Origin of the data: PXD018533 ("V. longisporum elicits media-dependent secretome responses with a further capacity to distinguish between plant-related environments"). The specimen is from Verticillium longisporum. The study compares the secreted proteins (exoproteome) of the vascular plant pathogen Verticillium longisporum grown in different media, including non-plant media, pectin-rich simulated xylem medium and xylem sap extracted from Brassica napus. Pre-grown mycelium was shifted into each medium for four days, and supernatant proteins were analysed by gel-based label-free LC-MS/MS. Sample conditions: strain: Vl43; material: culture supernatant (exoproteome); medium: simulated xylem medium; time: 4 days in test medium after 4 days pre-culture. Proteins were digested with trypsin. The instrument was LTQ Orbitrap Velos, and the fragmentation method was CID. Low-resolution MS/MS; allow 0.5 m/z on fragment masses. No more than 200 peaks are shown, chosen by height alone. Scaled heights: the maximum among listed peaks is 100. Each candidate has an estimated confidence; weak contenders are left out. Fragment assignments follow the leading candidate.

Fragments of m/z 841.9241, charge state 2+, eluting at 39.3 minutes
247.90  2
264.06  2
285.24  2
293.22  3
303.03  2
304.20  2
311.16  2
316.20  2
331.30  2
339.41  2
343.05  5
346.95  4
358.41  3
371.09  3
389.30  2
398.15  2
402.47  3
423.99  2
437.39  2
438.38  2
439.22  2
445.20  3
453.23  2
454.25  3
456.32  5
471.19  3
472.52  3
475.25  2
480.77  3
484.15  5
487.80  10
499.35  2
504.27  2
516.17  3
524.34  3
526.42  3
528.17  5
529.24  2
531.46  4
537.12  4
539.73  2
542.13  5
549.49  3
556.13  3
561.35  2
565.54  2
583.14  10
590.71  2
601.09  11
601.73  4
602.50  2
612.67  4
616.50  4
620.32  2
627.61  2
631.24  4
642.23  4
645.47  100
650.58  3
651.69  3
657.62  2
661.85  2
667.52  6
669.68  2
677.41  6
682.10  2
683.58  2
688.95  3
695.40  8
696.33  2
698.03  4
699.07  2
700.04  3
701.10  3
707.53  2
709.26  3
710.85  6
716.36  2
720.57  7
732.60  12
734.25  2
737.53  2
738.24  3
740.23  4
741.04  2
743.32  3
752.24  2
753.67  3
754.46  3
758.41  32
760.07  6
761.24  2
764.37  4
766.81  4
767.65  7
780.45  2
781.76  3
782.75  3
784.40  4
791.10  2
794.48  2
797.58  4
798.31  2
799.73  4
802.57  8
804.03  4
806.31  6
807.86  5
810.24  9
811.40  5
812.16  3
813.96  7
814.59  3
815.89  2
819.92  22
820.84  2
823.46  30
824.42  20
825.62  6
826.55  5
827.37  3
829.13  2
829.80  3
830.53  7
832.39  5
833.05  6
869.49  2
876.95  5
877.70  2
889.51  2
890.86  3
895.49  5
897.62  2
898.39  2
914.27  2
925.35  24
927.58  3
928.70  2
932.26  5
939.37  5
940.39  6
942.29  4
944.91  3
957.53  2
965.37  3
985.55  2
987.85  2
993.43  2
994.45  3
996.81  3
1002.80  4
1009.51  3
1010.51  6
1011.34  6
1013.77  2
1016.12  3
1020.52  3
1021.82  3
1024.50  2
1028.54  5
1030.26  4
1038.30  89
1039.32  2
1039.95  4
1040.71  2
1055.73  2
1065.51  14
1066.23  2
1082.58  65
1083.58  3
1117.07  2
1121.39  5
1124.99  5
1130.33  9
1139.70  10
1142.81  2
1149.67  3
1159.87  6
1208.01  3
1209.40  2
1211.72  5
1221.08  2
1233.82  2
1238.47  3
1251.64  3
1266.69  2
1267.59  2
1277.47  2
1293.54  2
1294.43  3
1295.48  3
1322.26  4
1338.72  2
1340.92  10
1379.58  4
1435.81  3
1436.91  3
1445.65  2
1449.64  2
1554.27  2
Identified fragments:
b4-H2O 454.25
b5-H2O 583.14
b5 601.09
y6 645.47
y7 758.41
b8 925.35
y9 985.55
b9-H2O 1020.52
b9 1038.30
b9 iso1 1039.32
y10-NH3 1065.51
y10 1082.58
y10 iso1 1083.58
y11 1211.72
y12 1340.92
b13 1435.81
b13 iso1 1436.91
Candidate: GWVEEPQVLPGNETK
Estimated probability: 99%
Formula: C75H115N19O25
Calculated mass: 1681.8312 Da
Explained intensity: 36%
Backbone bonds with an ion: 7 of 14
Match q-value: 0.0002
Order not shown by the fragments: G1-V3, Q7-V8, P10-E13, T14-K15